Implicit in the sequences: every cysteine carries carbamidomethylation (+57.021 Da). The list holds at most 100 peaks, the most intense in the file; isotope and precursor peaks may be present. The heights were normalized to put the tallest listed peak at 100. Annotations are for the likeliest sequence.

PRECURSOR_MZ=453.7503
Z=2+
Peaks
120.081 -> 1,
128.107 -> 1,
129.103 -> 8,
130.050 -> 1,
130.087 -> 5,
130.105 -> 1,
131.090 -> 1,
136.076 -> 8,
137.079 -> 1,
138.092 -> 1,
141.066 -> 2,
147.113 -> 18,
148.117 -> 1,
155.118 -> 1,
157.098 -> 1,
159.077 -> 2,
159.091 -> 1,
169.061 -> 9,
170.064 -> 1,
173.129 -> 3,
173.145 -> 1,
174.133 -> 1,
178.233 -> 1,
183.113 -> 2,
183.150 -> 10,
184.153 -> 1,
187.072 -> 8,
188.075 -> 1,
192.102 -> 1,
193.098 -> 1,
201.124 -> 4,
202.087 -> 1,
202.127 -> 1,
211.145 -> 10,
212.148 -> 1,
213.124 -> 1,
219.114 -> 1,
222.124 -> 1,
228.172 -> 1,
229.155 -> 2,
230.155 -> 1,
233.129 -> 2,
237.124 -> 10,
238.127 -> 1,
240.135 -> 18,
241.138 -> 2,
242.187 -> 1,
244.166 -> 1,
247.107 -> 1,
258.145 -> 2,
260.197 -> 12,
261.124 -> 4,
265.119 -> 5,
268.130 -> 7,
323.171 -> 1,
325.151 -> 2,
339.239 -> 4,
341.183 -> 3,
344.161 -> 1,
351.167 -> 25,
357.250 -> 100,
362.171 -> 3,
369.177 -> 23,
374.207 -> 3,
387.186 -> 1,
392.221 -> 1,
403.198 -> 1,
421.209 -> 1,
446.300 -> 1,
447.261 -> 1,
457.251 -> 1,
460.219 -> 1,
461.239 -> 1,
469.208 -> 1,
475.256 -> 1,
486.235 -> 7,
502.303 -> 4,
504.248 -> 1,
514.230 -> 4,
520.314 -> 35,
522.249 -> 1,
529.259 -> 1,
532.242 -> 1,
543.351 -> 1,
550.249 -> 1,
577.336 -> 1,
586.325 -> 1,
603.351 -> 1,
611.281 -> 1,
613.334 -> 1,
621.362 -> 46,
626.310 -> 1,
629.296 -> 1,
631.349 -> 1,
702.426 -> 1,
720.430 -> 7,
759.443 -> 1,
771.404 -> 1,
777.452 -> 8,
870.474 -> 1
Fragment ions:
147.11  y1 +K
260.20  y2 +I
357.25  y3 +P
520.31  y4 +Y
621.36  y5 +T
720.43  y6 +V
777.45  y7 +G
187.07  b2 +EG
387.19  b4 +VT
550.25  b5 +Y
129.10  y1-18
130.09  y1-17
242.19  y2-18
339.24  y3-18
502.30  y4-18
603.35  y5-18
702.43  y6-18
759.44  y7-18
169.06  b2-18
268.13  b3-18
369.18  b4-18
532.24  b5-18
629.30  b6-18
159.08  a2
258.15  a3
157.10  int. GV
173.13  int. VT-28
183.11  int. VT-18
183.15  int. PI-28
201.12  int. VT
211.15  int. PI
233.13  int. YP-28
237.12  int. TY-28
247.11  int. TY-18
261.12  int. YP
265.12  int. TY
344.16  int. TYP-18
362.17  int. TYP
374.21  int. YPI
421.21  int. GVTY
461.24  int. VTYP
475.26  int. TYPI
136.08  immonium Y
130.11  y1-18 13C
131.09  y1-17 13C
137.08  immonium Y 13C
148.12  y1 13C
170.06  b2-18 13C
174.13  int. VT-28 13C
184.15  int. PI-28 13C
188.08  b2 13C
202.13  int. VT 13C
212.15  int. PI 13C
238.13  int. TY-28 13C
Potential peptides:
1) EGVTYPIK	weak, 50%
2) EGVTYPLK	weak, 50%
Neutral mass: 905.486 Da

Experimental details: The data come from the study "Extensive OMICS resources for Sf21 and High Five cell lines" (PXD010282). Species listed for the study: Spodoptera frugiperda and Trichoplusia ni. Conditions of this sample: strain: High Five; material: cells; extract: tryptic peptides, high pH reversed-phase prefractionated; method: MaxQuant Andromeda peak list, HCD FTMS. The digest was prepared with trypsin. Charge deconvolution was applied to those fragments whose charge was readable.